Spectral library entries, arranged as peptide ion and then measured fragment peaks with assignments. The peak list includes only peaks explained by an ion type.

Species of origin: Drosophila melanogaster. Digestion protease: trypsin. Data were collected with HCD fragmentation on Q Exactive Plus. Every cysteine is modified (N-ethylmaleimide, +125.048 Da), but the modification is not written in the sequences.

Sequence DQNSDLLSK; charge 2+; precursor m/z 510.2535
[84.045, 13.79%] "imm. Q-NH3"
[84.081, 22.10%] "imm. K-NH3"
[86.097, 100.00%] "imm. L/I"
[88.040, 50.03%] "a1"
[129.103, 44.00%] "y1-H2O"
[130.087, 23.60%] "y1-NH3"
[147.113, 60.07%] "y1"
[226.082, 18.81%] "b2-H2O"
[227.066, 33.77%] "b2-NH3"
[234.145, 59.45%] "y2"
[244.093, 75.51%] "b2"
[347.229, 26.00%] "y3"
[460.313, 13.48%] "y4"
[662.372, 30.68%] "y6"
[759.391, 13.02%] "y7-NH3"
[776.415, 86.71%] "y7"
Conf.: very strong

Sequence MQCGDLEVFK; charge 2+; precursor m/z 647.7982
[101.072, 8.73%] "imm. Q"
[104.053, 100.00%] "imm. M"
[120.081, 40.31%] "imm. F"
[129.103, 18.03%] "y1-H2O"
[130.087, 7.50%] "y1-NH3"
[147.113, 15.93%] "y1"
[243.080, 22.33%] "b2-NH3"
[260.107, 57.08%] "b2"
[294.182, 16.96%] "y2"
[393.250, 14.39%] "y3"
[573.269, 15.60%] "y9-H2O(2+)"
[635.378, 11.55%] "y5"
[807.425, 26.27%] "y7"
[1035.482, 74.17%] "y8"
[1146.515, 15.49%] "y9-NH3"
Conf.: very strong